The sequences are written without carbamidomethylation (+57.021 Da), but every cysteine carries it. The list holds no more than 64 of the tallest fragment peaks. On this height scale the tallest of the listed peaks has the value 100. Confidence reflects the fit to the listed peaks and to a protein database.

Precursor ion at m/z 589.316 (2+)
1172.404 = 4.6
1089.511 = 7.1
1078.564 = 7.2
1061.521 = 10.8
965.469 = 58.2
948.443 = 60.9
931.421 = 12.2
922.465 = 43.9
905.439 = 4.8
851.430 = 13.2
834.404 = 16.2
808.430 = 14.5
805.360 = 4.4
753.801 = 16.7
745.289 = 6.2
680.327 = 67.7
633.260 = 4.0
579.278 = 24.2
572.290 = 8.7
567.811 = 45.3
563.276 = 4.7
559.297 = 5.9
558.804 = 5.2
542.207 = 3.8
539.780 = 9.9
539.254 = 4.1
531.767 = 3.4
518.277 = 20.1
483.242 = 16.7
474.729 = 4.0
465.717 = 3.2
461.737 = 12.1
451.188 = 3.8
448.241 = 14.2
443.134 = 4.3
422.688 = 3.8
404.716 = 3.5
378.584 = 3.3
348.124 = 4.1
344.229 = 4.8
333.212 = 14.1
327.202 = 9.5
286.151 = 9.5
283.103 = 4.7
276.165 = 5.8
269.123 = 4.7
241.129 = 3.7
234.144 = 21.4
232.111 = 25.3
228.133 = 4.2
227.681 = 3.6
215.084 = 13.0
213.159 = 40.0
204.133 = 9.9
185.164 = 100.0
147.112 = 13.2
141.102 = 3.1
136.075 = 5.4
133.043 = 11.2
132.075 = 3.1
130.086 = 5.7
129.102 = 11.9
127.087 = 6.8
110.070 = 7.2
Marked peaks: y1 = 147.112 | y2 = 234.144 | y3 = 333.212 | y4 = 448.241 | y5 = 579.278 | y6 = 680.327 | y7 = 851.430 | y8 = 965.469 | y8(2+) = 483.242 | y9 = 1078.564 | y9(2+) = 539.780 | b2 = 213.159 | b3 = 327.202 | y1-H2O = 129.102 | y1-NH3 = 130.086 | y7-NH3 = 834.404 | y8-NH3 = 948.443 | y8-NH3(2+) = 474.729 | y9-NH3 = 1061.521 | a2 = 185.164 | int LN = 228.133 | int NK(+43.01) = 286.151 | int TMD = 348.124
Interpretation: VLNK(+43.01)TMDVSK
Posterior probability: 0.90
Modified residues: carbamylation on K4
Theoretical neutral mass: 1176.6173 Da
Share of listed intensity explained: 59%
Bonds covered: 9 of 9
Precursor neutral mass: 1176.617 Da

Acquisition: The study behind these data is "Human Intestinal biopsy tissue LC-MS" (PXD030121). The sample was sourced from Homo sapiens. Recorded for this sample: material: colon biopsy tissue; clinical group: severe ulcerative colitis; treatment: none (no infliximab history). The peptides come from proteins digested with trypsin. Fragmentation: HCD; instrument: Orbitrap Exploris 480.